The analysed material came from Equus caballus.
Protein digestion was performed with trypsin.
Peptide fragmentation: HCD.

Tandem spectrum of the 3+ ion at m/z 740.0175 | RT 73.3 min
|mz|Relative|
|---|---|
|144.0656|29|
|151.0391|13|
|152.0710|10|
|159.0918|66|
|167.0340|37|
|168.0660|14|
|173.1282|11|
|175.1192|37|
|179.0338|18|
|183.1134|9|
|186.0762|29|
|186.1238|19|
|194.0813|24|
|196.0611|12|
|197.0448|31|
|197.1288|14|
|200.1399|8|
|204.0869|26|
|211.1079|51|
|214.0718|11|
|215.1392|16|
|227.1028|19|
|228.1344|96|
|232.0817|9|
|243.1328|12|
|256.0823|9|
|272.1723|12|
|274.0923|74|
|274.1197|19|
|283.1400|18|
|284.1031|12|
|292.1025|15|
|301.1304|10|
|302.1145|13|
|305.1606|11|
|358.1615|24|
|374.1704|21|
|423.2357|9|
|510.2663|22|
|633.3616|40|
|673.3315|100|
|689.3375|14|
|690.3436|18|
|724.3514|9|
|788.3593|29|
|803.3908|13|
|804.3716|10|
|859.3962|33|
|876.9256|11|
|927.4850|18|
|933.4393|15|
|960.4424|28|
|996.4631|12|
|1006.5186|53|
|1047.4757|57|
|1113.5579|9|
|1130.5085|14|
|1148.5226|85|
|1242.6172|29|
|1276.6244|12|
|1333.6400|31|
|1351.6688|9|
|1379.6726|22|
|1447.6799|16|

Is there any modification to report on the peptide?
No, there is none to report.

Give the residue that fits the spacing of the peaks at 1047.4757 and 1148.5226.
A difference of 101.0469 is observed; it matches threonine (T), residue mass 101.0477.

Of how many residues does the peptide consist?
19 amino acid residues.

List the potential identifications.
VQLEDWNGKTSTADYSTFR
Probability correct: 99%

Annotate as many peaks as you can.
* 673.3315 = y5
* 228.1344 = b2
* 1148.5226 = y10
* 159.0918 = imm(W)
* 1047.4757 = y9
* 211.1079 = b2-NH3
* 175.1192 = y1
* 859.3962 = y7
* 1333.6400 = y12
* 788.3593 = y6
* 960.4424 = y8
* 358.1615 = int(LED)
* 510.2663 = y4
* 186.1238 = int(GK)
* 274.1197 = int(DW-CO)
* 215.1392 = int(LE-CO)
* 1447.6799 = y13
* 1130.5085 = y10-H2O
* 302.1145 = int(DW)
* 243.1328 = int(LE)
* 1276.6244 = y11
* 305.1606 = y2-NH3
* 301.1304 = int(WN)
* 724.3514 = y13^2
* 423.2357 = y3
* 200.1399 = a2